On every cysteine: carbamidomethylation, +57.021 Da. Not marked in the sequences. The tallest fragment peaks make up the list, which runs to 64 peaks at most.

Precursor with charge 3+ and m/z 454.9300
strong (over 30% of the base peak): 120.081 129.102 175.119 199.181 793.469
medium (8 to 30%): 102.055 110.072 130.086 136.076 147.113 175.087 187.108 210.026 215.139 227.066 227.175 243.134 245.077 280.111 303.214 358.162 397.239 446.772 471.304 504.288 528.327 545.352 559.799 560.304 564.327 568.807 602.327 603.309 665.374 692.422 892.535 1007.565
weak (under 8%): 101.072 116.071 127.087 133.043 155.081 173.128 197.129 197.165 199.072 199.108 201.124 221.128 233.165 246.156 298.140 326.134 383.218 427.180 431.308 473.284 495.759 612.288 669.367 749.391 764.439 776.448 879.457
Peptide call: LLEDVTFNKRK (confidence 99%)
Modified residues: none | Formula: C61H103N17O18 | Precursor error: +1.1 ppm | Taxon: Homo sapiens
Peak labels: {"102.06": "immonium E", "120.08": "immonium F", "129.10": "y1-H2O", "130.09": "y1-NH3", "147.11": "y1", "173.13": "internal VT-CO", "199.18": "a2", "201.12": "internal VT", "215.14": "internal LE-CO", "227.07": "internal ED-H2O", "227.18": "b2", "243.13": "internal LE", "245.08": "internal ED", "303.21": "y2", "358.16": "internal LED", "397.24": "y6^2", "431.31": "y3", "446.77": "y7^2", "504.29": "y8^2", "528.33": "y4-NH3", "545.35": "y4", "559.80": "y9-H2O^2", "560.30": "y9-H2O^2 iso1", "568.81": "y9^2", "692.42": "y5", "776.45": "y6-NH3", "793.47": "y6", "892.54": "y7", "1007.57": "y8"}

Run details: The sample material stems from Homo sapiens. Digestion of the proteins employed trypsin. Fragmentation type: HCD.